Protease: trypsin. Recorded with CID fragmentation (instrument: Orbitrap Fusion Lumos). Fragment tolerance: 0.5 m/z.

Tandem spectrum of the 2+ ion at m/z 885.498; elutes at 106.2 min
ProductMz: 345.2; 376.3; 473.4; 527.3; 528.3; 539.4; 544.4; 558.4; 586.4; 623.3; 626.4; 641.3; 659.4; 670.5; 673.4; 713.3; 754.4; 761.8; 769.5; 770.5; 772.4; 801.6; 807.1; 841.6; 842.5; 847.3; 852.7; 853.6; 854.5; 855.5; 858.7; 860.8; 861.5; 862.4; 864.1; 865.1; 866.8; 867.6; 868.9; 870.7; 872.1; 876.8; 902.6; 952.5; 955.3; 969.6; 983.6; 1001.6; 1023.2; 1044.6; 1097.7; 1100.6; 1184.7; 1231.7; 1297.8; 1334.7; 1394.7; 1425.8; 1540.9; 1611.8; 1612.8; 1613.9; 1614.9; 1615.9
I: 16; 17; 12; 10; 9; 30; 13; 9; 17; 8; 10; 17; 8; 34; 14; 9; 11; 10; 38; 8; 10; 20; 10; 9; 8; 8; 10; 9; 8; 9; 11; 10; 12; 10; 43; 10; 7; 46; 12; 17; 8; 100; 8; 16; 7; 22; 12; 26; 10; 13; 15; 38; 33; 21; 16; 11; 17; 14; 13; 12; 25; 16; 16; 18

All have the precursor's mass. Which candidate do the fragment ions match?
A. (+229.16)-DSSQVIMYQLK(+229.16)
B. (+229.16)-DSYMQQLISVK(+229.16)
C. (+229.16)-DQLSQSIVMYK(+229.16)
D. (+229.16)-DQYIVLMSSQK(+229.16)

(+229.16)-DQLSQSIVMYK(+229.16) (C). Matches among the b and y ions: 6 for A, 7 for B, 19 for C and 7 for D.

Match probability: 0.99
Fragment ions: 345.2 [b_1]; 376.3 [y_1]; 473.4 [b_2]; 539.4 [y_2]; 558.4 [a_3]; 586.4 [b_3]; 670.5 [y_3]; 673.4 [b_4]; 769.5 [y_4]; 770.5 [y_4 13C]; 801.6 [b_5]; 876.8 [parent-H2O++]; 952.5 [y_6-NH3]; 969.6 [y_6]; 983.6 [b_7-H2O]; 1001.6 [b_7]; 1097.7 [y_7]; 1100.6 [b_8]; 1184.7 [y_8]; 1231.7 [b_9]; 1297.8 [y_9]; 1394.7 [b_10]; 1425.8 [y_10]